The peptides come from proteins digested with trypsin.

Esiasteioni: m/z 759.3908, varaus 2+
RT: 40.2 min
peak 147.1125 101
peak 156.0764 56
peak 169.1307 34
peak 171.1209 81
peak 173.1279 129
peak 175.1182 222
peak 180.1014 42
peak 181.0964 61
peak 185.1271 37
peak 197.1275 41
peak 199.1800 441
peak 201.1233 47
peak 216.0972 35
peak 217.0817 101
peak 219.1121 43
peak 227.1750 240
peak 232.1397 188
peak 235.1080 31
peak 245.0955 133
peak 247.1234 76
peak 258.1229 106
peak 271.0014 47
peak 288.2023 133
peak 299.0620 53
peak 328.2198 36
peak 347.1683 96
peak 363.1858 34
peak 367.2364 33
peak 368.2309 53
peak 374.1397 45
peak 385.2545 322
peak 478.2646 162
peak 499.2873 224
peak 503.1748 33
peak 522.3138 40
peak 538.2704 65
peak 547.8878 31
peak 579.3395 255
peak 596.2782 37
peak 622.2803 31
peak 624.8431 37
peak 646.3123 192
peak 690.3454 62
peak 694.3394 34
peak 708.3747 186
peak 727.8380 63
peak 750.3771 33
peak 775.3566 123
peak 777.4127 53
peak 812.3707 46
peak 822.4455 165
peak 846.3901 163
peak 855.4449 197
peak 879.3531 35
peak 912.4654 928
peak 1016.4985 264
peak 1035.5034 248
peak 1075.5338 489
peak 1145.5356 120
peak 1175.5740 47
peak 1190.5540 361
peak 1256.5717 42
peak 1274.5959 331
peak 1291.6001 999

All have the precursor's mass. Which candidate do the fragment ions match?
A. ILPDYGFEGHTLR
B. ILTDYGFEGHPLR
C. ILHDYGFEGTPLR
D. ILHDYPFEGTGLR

Selected: B, ILTDYGFEGHPLR.

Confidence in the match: almost certain
Fragment annotation: 175.1182: y1, 199.1800: a2, 217.0817: int TD, 227.1750: b2, 288.2023: y2, 328.2198: b3, 368.2309: y3-17, 385.2545: y3, 522.3138: y4, 538.2704: y9^2, 579.3395: y5, 646.3123: y11^2, 694.3394: y12-17^2, 708.3747: y6, 750.3771: prec-18^2, 855.4449: y7, 912.4654: y8, 1075.5338: y9, 1190.5540: y10, 1291.6001: y11